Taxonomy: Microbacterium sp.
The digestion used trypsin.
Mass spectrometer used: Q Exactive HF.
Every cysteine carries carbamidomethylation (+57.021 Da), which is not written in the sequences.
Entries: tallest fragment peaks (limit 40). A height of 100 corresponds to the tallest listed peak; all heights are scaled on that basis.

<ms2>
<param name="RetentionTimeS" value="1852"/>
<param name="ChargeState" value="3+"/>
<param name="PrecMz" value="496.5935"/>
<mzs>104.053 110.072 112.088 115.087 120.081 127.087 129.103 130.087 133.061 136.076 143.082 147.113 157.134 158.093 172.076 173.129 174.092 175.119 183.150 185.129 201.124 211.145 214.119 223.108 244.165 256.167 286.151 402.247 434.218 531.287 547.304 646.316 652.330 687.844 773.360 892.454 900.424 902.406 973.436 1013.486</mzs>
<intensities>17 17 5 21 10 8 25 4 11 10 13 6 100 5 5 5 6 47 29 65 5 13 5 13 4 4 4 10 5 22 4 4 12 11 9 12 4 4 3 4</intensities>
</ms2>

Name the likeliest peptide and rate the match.
LAAAMLRDDEVQR
Posterior probability: 0.99

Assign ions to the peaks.
m/z 104.05: imm M
m/z 112.09: imm R-17
m/z 115.09: int AA-28
m/z 143.08: int AA
m/z 157.13: a2
m/z 158.09: y1-17
m/z 175.12: y1
m/z 185.13: b2
m/z 214.12: int AAA
m/z 256.17: b3
m/z 286.15: y2-17
m/z 402.25: y3
m/z 531.29: y4
m/z 646.32: y5
m/z 652.33: y11^2
m/z 687.84: y12^2
m/z 900.42: y7-17

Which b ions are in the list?
b2 and b3.

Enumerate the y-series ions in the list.
y1, y3, y4, y5, y11 and y12.